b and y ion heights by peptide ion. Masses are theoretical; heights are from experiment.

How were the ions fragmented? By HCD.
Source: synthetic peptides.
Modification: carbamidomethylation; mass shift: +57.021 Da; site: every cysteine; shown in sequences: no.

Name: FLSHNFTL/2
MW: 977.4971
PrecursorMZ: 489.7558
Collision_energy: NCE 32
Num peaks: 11
132.102 999 y(1)+
261.160 330 b(2)+
300.150 130 b(5)++
359.680 969 y(6)++
424.208 180 b(7)++
485.251 230 b(4)+
599.294 919 b(5)+
718.352 709 y(6)+
746.362 779 b(6)+
831.436 130 y(7)+
847.410 200 b(7)+

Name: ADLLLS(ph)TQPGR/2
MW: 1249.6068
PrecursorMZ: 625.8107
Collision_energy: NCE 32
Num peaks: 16
175.119 70 y(1)+
187.071 110 b(2)+
232.140 40 y(2)+
300.155 999 b(3)+
329.193 649 y(3)+
413.239 250 b(4)+
419.695 20 y(7)++
457.252 130 y(4)+
476.237 40 y(8)++
526.324 50 b(5)+
532.779 10 y(9)++
558.299 250 y(5)+
725.298 440 y(6)+
838.382 180 y(7)+
951.466 120 y(8)+
1064.550 10 y(9)+

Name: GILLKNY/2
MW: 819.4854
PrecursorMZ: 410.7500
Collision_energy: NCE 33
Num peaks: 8
171.113 589 b(2)+
182.081 420 y(1)+
284.197 480 b(3)+
296.124 390 y(2)+
424.219 999 y(3)+
537.303 490 y(4)+
639.419 60 b(6)+
650.387 110 y(5)+

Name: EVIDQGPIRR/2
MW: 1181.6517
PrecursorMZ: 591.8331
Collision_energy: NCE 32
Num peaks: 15
175.119 170 y(1)+
229.118 160 b(2)+
299.693 20 y(5)++
342.202 10 b(3)+
363.722 999 y(6)++
421.236 50 y(7)++
457.229 20 b(4)+
477.778 100 y(8)++
527.312 120 y(9)++
541.357 20 y(4)+
598.378 50 y(5)+
726.437 30 y(6)+
841.464 50 y(7)+
954.548 30 y(8)+
1008.547 60 b(9)+

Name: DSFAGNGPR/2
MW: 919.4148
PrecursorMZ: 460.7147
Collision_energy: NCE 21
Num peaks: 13
203.066 110 b(2)+
272.172 30 y(2)+
329.193 100 y(3)+
350.135 150 b(3)+
359.685 270 y(7)++
403.201 20 y(8)++
421.172 100 b(4)+
443.236 70 y(4)+
478.193 10 b(5)+
500.258 589 y(5)+
571.295 999 y(6)+
592.236 20 b(6)+
718.363 200 y(7)+

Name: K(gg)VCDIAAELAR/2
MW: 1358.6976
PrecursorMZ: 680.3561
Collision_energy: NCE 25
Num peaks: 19
175.119 50 y(1)+
246.156 50 y(2)+
342.214 300 b(2)+
359.240 80 y(3)+
488.283 70 y(4)+
502.244 90 b(3)+
559.320 120 y(5)+
617.271 50 b(4)+
630.357 290 y(6)+
730.355 140 b(5)+
743.441 130 y(7)+
801.392 70 b(6)+
858.468 180 y(8)+
872.429 50 b(7)+
1001.472 60 b(8)+
1018.499 999 y(9)+
1114.556 40 b(9)+
1117.567 110 y(10)+
1185.593 30 b(10)+

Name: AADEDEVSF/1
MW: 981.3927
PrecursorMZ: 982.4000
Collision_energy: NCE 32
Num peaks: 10
143.081 310 b(2)+
166.086 100 y(1)+
253.118 320 y(2)+
258.108 989 b(3)+
352.187 40 y(3)+
387.151 659 b(4)+
502.178 999 b(5)+
631.221 809 b(6)+
730.289 100 b(7)+
817.321 20 b(8)+

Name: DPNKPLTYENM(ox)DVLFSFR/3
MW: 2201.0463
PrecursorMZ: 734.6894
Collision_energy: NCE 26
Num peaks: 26
175.119 240 y(1)+
213.087 40 b(2)+
322.187 100 y(2)+
327.130 60 b(3)+
409.219 310 y(3)+
455.225 140 b(4)+
515.755 120 y(8)++
529.761 60 b(9)++
556.288 629 y(4)+
572.776 150 y(9)++
586.783 170 b(10)++
660.300 200 b(11)++
665.362 150 b(6)+
669.372 999 y(5)+
717.814 240 b(12)++
718.829 170 y(11)++
766.409 160 b(7)+
767.348 140 b(13)++
768.440 260 y(6)+
874.422 120 y(14)++
883.467 420 y(7)+
929.473 140 b(8)+
1030.503 130 y(8)+
1058.515 120 b(9)+
1144.546 100 y(9)+
1172.558 70 b(10)+